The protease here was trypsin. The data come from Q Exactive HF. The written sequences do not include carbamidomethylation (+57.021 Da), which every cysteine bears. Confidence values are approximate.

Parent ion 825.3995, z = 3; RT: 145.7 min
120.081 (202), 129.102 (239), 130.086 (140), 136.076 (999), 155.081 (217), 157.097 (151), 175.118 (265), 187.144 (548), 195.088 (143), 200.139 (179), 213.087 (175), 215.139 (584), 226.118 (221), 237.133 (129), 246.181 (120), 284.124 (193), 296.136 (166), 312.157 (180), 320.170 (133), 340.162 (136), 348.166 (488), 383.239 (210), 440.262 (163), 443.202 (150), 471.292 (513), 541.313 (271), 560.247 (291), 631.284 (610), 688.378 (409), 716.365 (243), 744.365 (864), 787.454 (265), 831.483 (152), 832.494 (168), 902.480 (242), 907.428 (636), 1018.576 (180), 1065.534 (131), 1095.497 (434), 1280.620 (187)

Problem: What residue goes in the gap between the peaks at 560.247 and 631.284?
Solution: Here the gap is 71.037, a match for alanine (A) with its residue mass of 71.037.

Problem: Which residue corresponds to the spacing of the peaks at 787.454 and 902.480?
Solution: Subtraction gives 115.026, which matches the residue mass of aspartate (D) (115.027).

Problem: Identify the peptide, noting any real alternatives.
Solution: (-17.03)-QVHPDALYMGVGGTYDVFTGHVK
ID confidence: very high, 99%

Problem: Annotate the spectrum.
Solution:
m/z 120.081: imm. F
m/z 129.102: y1-H2O
m/z 130.086: y1-NH3
m/z 136.076: imm. Y
m/z 157.097: internal GV
m/z 195.088: internal GH
m/z 213.087: internal PD
m/z 237.133: internal VH
m/z 246.181: y2
m/z 284.124: internal PDA
m/z 296.136: internal TGH
m/z 320.170: a3
m/z 348.166: b3
m/z 383.239: y3
m/z 440.262: y4
m/z 443.202: internal FTGH
m/z 541.313: y5
m/z 560.247: b5
m/z 631.284: b6
m/z 688.378: y6
m/z 744.365: b7
m/z 787.454: y7
m/z 902.480: y8
m/z 907.428: b8
m/z 1065.534: y9
m/z 1095.497: b10
m/z 1280.620: y12

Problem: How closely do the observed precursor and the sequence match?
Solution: Against the calculated m/z of 825.3985, the error is +1.2 ppm.